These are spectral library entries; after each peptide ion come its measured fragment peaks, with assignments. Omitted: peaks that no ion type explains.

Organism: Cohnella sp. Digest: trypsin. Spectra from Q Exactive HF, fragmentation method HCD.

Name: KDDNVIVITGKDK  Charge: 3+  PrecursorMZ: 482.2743
129.103 <100%> <y1-H2O>
130.087 <26%> <y1-NH3>
147.113 <38%> <y1>
187.109 <64%> <y3-NH3 2+>
226.120 <30%> <b2-H2O>
447.256 <24%> <y4>
548.304 <64%> <y5>
572.266 <81%> <b5>
661.389 <55%> <y6>
685.350 <42%> <b6>
760.458 <49%> <y7>
784.417 <28%> <b7>
Probability correct: 0.99

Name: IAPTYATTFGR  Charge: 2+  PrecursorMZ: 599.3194
120.081 <13%> <immonium F>
136.076 <27%> <immonium Y>
157.134 <37%> <a2>
169.098 <7%> <int. AP>
171.113 <43%> <int. PT-CO>
175.119 <23%> <y1>
181.096 <14%> <int. PT-H2O>
185.129 <26%> <b2>
199.108 <50%> <int. PT>
344.161 <14%> <int. PTY-H2O>
362.172 <10%> <int. PTY>
379.208 <8%> <y3>
433.209 <9%> <int. APTY>
480.260 <15%> <y4>
498.250 <10%> <y9-H2O 2+>
507.257 <100%> <y9 2+>
542.774 <10%> <y10 2+>
581.306 <40%> <y5>
590.811 <11%> <parent-NH3 2+>
652.343 <49%> <y6>
815.407 <81%> <y7>
916.454 <48%> <y8>
1013.508 <43%> <y9>
Probability correct: 0.99

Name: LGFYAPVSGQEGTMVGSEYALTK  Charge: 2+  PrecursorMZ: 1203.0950
120.081 <21%> <immonium F>
136.076 <15%> <immonium Y>
147.114 <9%> <y1>
169.135 <11%> <int. PV-CO>
197.130 <9%> <int. PV>
248.161 <22%> <y2>
318.182 <26%> <b3>
361.238 <10%> <y3>
368.162 <21%> <int. GFY>
432.279 <11%> <y4>
439.199 <49%> <int. GFYA>
453.249 <17%> <a4>
481.247 <9%> <b4>
524.287 <35%> <a5>
552.280 <25%> <b5>
595.347 <12%> <y5>
598.287 <9%> <int. PVSGQE>
748.399 <12%> <b7>
868.442 <46%> <y8>
918.452 <10%> <y18-H2O 2+>
927.453 <100%> <y18 2+>
962.971 <25%> <y19 2+>
967.512 <17%> <y9>
1098.546 <11%> <y10>
1194.064 <8%> <parent-H2O 2+>
1256.624 <24%> <y12>
1385.663 <21%> <y13>
1570.750 <23%> <y15>
1657.769 <34%> <y16>
1853.905 <83%> <y18>
1924.919 <13%> <y19>
Probability correct: 0.99